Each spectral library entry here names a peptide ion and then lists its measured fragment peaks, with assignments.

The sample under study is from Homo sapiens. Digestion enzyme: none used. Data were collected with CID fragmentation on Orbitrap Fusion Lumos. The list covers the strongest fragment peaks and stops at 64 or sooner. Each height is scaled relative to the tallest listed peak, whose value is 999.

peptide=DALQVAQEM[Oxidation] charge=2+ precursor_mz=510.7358
151.082 300
178.253 115
178.263 325
233.149 64
235.119 73
237.123 169
246.144 167
269.113 76
295.096 164 y2
300.155 82 b3
371.227 967
402.247 74
420.144 601
423.153 389 y3
428.224 245
428.696 70
435.187 66
435.716 70
436.707 71
437.727 311
444.683 174
445.179 92
445.228 281
445.720 80
478.265 270
479.746 96
485.523 69
488.724 163
492.177 724
492.220 196
492.260 88
492.806 63
493.125 67
493.174 179
493.208 87
494.191 999 y4
527.283 784 b5
579.333 61
579.805 870
580.767 574
580.816 108
581.278 249
581.316 662
593.260 362 y5
598.320 575 b6
659.324 175
660.333 263
686.391 64
688.400 64
721.320 74 y6
724.342 168
726.378 246 b7
740.330 76
740.404 80
757.351 247
757.424 133
774.313 353
775.429 70
777.402 77
784.409 69
824.249 65
855.434 78
856.384 235
888.347 235
Assignment confidence: 99%